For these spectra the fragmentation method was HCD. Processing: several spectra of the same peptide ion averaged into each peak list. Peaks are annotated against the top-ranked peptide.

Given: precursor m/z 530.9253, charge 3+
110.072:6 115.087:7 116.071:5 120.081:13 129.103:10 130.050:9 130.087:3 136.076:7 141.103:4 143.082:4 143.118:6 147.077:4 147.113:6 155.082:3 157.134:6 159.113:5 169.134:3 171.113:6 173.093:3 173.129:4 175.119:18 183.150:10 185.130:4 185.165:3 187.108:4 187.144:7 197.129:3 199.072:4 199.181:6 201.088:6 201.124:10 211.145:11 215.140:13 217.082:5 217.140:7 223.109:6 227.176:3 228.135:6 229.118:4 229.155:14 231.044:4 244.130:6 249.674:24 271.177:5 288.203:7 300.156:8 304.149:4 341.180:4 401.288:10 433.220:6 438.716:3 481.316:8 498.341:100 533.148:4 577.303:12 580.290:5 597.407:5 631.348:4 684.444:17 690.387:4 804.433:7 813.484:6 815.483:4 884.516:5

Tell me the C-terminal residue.
Arginine (R)

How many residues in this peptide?
Its length is 13 residues.

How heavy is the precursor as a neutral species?
Multiplying (m/z − 1.00728) by 3 gives a neutral mass of 1589.754 Da.

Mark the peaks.
115.09,internal-AA-CO
143.08,internal-AA
143.12,a(2)
159.11,internal-SV-CO
169.13,internal-VP-CO
171.11,b(2)
173.09,internal-AE-CO
175.12,y(1)
183.15,internal-PL-CO
187.11,internal-SV
197.13,internal-VP
199.07,internal-ES-H2O
199.18,internal-LI-CO
201.09,internal-AE
211.15,internal-PL
217.08,internal-ES
227.18,internal-LI
249.67,y(4)++
271.18,y(2)-NH3
288.20,y(2)
401.29,y(3)
481.32,y(4)-NH3
498.34,y(4)
597.41,y(5)
684.44,y(6)
813.48,y(7)
884.52,y(8)

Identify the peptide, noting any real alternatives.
{"VAC(+305.07)GAAESVPLIR": 0.99}